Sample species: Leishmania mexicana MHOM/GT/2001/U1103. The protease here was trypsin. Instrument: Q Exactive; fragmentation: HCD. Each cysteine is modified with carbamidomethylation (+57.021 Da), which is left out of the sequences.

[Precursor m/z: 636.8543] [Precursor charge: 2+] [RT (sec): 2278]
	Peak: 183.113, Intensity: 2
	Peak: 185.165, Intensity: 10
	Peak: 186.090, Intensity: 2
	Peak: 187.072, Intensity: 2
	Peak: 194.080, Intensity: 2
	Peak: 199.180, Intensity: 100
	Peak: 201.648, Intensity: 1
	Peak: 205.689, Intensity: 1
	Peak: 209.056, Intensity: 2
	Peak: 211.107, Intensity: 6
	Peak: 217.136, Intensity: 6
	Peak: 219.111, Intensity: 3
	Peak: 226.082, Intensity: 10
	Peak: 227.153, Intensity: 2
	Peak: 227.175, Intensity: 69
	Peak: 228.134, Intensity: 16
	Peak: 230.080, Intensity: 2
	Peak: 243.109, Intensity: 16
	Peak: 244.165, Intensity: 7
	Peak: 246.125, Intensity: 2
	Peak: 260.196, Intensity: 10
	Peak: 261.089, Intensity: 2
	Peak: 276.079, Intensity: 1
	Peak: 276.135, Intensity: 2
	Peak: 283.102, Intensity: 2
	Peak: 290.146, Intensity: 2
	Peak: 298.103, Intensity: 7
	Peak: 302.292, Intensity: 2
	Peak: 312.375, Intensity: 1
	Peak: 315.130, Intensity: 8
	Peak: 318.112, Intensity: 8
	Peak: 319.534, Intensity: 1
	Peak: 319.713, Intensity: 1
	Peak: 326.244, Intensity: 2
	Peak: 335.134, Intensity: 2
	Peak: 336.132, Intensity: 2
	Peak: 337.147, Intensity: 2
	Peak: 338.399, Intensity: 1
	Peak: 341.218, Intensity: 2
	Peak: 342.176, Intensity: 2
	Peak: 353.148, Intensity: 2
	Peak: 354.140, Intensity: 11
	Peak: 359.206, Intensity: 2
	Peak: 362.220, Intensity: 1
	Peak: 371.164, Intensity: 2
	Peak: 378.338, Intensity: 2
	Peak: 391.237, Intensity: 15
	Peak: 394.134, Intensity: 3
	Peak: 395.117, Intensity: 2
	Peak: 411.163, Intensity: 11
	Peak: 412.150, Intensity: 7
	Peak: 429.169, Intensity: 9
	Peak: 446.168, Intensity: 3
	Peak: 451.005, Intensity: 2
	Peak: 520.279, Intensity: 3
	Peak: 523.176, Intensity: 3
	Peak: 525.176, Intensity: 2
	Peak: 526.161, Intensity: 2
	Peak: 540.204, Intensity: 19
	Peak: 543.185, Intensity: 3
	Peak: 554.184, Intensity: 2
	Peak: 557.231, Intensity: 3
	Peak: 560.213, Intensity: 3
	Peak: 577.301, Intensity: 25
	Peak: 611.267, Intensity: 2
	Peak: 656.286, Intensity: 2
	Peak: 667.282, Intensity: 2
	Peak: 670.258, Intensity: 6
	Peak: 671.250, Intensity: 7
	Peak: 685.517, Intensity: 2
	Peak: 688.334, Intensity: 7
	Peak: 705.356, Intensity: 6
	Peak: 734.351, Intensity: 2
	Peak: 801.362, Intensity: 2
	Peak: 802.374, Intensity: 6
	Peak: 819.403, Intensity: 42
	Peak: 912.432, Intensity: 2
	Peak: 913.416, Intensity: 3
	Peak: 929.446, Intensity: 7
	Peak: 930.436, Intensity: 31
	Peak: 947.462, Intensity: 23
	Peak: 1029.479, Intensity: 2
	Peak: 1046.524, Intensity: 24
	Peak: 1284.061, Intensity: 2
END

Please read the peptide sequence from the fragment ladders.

The uncharged mass of the precursor at m/z 636.8543 (2+) is 1271.694 Da.

y series, C-terminal end first, starting from the mass of water plus a proton (19.018):
y2 260.196: +241.178 = maybe K + L/I; order not shown
y3 391.237: +131.041 = M
y4 520.279: +129.042 = E
y5 577.301: +57.022 = G
y6 705.356: +128.055 = Q
y7 819.403: +114.047 = N
y8 947.462: +128.059 = Q
y9 1046.524: +99.062 = V
Subtract the last y ion from the whole peptide (MH+): 226.18 = a mass that would fit L/I + L/I

b series, N-terminal residue first, counted from a proton (1.007):
b2 227.175: +226.168 = a mass that would fit L/I + L/I
b3 326.244: +99.069 = V

Partial sequence: <gap 226.168>VQNQGEM<gap 241.178>.

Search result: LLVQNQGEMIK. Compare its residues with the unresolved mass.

LL accounts for the 226.168 gap (calc. 226.168).
IK accounts for the 241.178 gap (calc. 241.179).
The whole peptide comes to 1271.691 Da, against 1271.694 measured.

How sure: confident, 99%
What each peak is:
mz,ion
187.072,internal GE
199.180,a2
227.175,b2
228.134,internal VQ
243.109,internal QN
260.196,y2
261.089,internal EM
315.130,internal QGE
318.112,internal GEM
326.244,b3
341.218,internal LVQ
342.176,internal VQN
371.164,internal QNQ
391.237,y3
429.169,internal NQGE
446.168,internal QGEM
520.279,y4
577.301,y5
688.334,y6-NH3
705.356,y6
802.374,y7-NH3
819.403,y7
929.446,y8-H2O
930.436,y8-NH3
947.462,y8
1046.524,y9